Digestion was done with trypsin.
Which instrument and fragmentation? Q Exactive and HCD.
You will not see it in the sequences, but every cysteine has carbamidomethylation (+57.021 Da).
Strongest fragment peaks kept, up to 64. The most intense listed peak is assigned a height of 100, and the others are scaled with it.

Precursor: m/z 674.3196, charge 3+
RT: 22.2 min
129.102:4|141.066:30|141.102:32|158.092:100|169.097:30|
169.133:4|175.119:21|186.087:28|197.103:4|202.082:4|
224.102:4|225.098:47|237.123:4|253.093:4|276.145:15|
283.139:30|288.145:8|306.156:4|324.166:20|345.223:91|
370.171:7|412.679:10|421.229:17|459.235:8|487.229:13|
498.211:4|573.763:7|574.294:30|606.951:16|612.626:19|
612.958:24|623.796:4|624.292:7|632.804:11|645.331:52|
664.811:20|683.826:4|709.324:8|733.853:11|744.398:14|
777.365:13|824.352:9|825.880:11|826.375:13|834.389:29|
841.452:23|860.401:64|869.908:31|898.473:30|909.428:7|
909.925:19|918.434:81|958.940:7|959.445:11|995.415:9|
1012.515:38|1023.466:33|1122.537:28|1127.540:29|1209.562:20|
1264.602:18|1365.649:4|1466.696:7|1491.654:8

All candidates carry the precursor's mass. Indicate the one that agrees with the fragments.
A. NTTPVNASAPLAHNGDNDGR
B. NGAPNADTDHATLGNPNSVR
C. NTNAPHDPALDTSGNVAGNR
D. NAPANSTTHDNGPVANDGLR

Answer: D

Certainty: 99%
Matched peaks: 158.092 is a2, 345.223 is y3, 918.434 is y18 2+, 645.331 is y6, 225.098 is internal-HD-CO, 1012.515 is y10, 141.102 is internal-AP-CO, 869.908 is y17 2+, 169.097 is internal-AP, 898.473 is y9, 574.294 is y5, 283.139 is b3, 834.389 is y16 2+, 1127.540 is y11, 186.087 is b2, 612.958 is y18 3+ 13C, 841.452 is y8, 175.119 is y1, 612.626 is y18 3+, 909.925 is y18-NH3 2+, 1264.602 is y12, 421.229 is y8 2+, 744.398 is y7, 777.365 is y15 2+, 826.375 is y16-NH3 2+ 13C, 632.804 is y12 2+, 825.880 is y16-NH3 2+, 733.853 is y14 2+, 1466.696 is y14, 370.171 is internal-PANS, 624.292 is y12-NH3 2+, 909.428 is y18-H2O 2+, 1365.649 is y13, 623.796 is y12-H2O 2+, 253.093 is internal-HD, 202.082 is internal-NS